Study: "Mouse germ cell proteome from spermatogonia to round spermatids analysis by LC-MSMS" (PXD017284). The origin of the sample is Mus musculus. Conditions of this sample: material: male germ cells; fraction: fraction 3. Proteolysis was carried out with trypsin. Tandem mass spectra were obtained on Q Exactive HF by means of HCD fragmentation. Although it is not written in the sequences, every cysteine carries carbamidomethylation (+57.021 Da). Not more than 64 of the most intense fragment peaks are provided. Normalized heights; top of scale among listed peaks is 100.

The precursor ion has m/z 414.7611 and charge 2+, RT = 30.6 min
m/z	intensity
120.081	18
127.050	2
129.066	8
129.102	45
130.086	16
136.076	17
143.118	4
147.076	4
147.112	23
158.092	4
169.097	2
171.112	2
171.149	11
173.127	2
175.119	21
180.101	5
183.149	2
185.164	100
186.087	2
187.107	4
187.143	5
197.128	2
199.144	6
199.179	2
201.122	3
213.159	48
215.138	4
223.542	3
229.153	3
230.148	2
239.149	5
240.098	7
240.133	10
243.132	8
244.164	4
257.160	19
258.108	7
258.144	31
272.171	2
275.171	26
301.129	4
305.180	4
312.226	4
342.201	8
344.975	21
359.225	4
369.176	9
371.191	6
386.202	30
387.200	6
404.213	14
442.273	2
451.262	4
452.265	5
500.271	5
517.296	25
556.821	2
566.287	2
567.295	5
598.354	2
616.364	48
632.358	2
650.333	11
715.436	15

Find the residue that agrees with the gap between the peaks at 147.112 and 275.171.
Observed 128.059, residue mass 128.059, matched to glutamine (Q).

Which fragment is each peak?
ion	m/z
y1-H2O+	129.102
y1-NH3+	130.086
y1+	147.112
int(VV-CO)	171.149
a2+	185.164
int(VV)	199.144
b2+	213.159
int(LE-CO)	215.138
int(EQ-H2O)	240.098
int(LE)	243.132
y2-H2O+	257.160
int(EQ)	258.108
y2-NH3+	258.144
y2+	275.171
b3+	312.226
int(VLE)	342.201
int(LEQ)	371.191
y3-H2O+	386.202
y3+	404.213
y4-NH3+	500.271
y4+	517.296
y5-H2O+	598.354
y5+	616.364
y6+	715.436

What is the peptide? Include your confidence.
{"IVVLEQK": "99%"}